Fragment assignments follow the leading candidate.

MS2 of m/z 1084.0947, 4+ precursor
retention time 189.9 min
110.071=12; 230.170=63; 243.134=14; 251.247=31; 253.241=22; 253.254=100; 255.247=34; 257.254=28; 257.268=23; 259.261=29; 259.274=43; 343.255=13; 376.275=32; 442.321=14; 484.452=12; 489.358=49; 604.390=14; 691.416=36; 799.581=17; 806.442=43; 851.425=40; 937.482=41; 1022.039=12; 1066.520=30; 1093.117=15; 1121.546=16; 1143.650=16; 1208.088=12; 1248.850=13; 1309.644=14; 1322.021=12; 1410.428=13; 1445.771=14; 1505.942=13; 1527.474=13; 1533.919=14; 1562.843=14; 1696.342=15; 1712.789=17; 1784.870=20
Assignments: 230.170 tag ion, 343.255 b1, 376.275 y1, 442.321 b2, 489.358 y2, 604.390 y3, 691.416 y4, 799.581 b3, 806.442 y5, 937.482 y6, 1066.520 y7, 1093.117 b13++
Matches:
* (+229.16)-IVK(+229.16)PQGEK(+229.16)PDEFEQSISQALLELEMN(+0.98)SDLK(+229.16) (0.90)
Modified residues: a TMT 6/10/11-plex tag on the N-terminus, a TMT 6/10/11-plex tag on K3, a TMT 6/10/11-plex tag on K8, deamidation on N26 and a TMT 6/10/11-plex tag on K30
Elemental formula: C181[13C]16H322N40[15N]4O61S
Monoisotopic mass: 4332.3586 Da
Mass error: -2.1 ppm
Share of listed intensity explained: 37%
Source protein: 40S ribosomal protein S7 (MGAL_10B002301, A0A8B6BRR2)
Measured neutral mass: 4332.350 Da

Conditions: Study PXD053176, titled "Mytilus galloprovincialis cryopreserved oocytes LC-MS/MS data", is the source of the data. Organism(s): Mytilus galloprovincialis. Conditions of this sample: material: oocytes; multiplexed conditions: seawater control, DMSO 1.5 M, ethylene glycol 1.5 M, each cryoprotectant with flash freezing or monitored slow freezing; fraction: 5. Proteins were proteolysed with trypsin. Acquisition instrument: LTQ Orbitrap Elite.